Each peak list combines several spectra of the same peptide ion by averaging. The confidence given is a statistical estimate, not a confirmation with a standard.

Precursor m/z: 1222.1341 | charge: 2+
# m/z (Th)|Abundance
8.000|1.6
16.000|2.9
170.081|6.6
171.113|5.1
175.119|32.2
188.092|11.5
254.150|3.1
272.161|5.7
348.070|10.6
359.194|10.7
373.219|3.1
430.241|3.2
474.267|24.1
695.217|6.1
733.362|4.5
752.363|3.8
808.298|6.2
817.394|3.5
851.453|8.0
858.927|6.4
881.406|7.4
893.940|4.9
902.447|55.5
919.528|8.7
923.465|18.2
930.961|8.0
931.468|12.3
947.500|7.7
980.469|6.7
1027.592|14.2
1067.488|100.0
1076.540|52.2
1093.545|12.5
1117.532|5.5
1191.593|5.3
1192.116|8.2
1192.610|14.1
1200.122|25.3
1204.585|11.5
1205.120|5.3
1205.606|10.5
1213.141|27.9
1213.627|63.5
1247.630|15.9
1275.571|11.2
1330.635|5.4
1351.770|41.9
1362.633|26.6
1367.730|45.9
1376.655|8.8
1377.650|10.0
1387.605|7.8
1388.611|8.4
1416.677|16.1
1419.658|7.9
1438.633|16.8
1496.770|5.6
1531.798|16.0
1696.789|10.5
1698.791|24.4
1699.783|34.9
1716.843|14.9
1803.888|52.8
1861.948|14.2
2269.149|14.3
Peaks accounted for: 171.113 b(2) | 175.119 y(1) | 430.241 int TATR | 733.362 y(6) | 817.394 y(7)-NH3 | 923.465 y(16)(2+) | 947.500 y(8) | 1027.592 b(10) | 1076.540 y(9) | 1213.141 precursor-H2O(2+) | 1213.627 precursor-NH3(2+) | 1367.730 b(13) | 1416.677 y(12) | 1496.770 b(14) | 2269.149 b(21)
Proposed peptide: AVIKGETATRPQDEITVQMAER (strong, 90%)
Calculated monoisotopic mass: 2442.2537 Da
Share of listed intensity explained: 30%
Protein match: Exoribonuclease 2 (rnb, P30850)
Position in protein: 513-534
Order taken from the database: A1-V2, I3-E6, T7-R10, P11-D13, I15-T16, V17-E21

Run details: The sample is from Escherichia coli. Fragmentation type: HCD.